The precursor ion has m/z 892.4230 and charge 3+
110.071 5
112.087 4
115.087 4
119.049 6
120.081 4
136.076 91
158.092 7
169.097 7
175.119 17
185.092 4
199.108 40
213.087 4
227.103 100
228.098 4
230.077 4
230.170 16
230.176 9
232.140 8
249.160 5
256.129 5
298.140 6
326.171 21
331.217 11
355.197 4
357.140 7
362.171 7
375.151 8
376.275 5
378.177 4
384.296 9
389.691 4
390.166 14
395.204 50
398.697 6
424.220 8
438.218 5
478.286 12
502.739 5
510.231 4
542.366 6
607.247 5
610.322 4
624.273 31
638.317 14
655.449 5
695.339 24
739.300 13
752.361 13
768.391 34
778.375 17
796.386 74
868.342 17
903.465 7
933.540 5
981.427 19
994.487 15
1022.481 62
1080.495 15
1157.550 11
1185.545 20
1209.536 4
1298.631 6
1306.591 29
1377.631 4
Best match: [TMT6plex]-TFC[Carbamidomethyl]GTPEYLAPEVLEDNDYGR (firm, 99%)
Chemical formula: C115[13C]4H176N27[15N]O40S
Matched intensity: 85%
Bond coverage: 19 of 20
Observed mass: 2674.247 Da
Peak assignments: 175.119 y1+ | 232.140 y2+ | 395.204 y3+ | 510.231 y4+ | 624.273 y5+ | 739.300 y6+ | 868.342 y7+ | 981.427 y8+ | 1080.495 y9+ | 1209.536 y10+ | 1306.591 y11+ | 1377.631 y12+ | 331.217 b1+ | 478.286 b2+ | 638.317 b3+ | 695.339 b4+ | 796.386 b5+ | 1022.481 b7+ | 1185.545 b8+ | 1298.631 b9+ | 158.092 y1-NH3+ | 378.177 y3-NH3+ | 607.247 y5-NH3+ | 778.375 b5-H2O+ | 610.322 a3+ | 768.391 a5+ | 994.487 a7+ | 1157.550 a8+ | 169.097 internal AP | 199.108 internal TP | 227.103 internal PE | 230.077 internal DN | 256.129 internal GTP | 298.140 internal APE | 326.171 internal PEV | 390.166 internal PEY | 112.087 imm(R-NH3) | 120.081 imm(F) | 136.076 imm(Y) | 230.170 whole tag

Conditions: The specimen is from Homo sapiens. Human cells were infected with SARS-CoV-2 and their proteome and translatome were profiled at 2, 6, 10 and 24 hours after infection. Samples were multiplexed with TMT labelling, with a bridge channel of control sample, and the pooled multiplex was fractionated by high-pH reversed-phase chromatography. Conditions of this sample: run type: fraction series; material: cells; fraction: 2. The digestion used trypsin. Precursors were fragmented using HCD; instrument: Q Exactive HF.